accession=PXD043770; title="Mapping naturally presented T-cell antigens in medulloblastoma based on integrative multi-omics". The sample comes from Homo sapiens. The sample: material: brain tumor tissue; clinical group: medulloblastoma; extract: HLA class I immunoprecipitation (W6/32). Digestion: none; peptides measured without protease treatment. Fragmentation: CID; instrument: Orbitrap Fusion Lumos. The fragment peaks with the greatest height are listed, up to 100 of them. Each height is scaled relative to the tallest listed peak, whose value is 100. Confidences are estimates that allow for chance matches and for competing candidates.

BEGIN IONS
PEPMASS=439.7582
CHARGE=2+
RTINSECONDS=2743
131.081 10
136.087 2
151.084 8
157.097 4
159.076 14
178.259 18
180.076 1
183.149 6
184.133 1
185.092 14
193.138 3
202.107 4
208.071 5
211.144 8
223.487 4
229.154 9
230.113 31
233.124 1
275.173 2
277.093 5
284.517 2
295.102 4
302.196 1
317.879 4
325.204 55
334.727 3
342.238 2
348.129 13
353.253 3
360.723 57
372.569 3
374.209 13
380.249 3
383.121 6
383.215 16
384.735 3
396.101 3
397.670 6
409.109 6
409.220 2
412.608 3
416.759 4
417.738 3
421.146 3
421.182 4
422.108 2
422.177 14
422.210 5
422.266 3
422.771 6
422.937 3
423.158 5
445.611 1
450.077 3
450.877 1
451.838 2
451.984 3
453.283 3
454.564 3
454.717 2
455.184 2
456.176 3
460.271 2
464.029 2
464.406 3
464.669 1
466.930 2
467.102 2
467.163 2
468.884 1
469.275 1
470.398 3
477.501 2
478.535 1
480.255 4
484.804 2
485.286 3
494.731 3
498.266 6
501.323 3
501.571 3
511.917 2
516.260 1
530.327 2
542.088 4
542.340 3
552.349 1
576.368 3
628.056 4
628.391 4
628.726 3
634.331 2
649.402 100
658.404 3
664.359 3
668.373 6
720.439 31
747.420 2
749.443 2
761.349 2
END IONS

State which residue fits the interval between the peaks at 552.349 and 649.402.
The residue mass of proline (P) is 97.053, which matches the gap of 97.053.

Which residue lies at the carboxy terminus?
Leucine or isoleucine (L/I).

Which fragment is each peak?
y4 = 453.283; y5 = 552.349; y6 = 649.402; y6 2+ = 325.204; y7 = 720.439; y7 2+ = 360.723; b2 = 159.076; b3 = 230.113; b7 = 634.331; b8 = 747.420; b8 2+ = 374.209; a2 = 131.081

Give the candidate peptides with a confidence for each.
SAAPVAHLL [0.99]

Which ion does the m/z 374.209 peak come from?
m/z: 374.209 | Ion: b8 2+ | Description: the first 8 residues (SAAPVAHL), charge 2+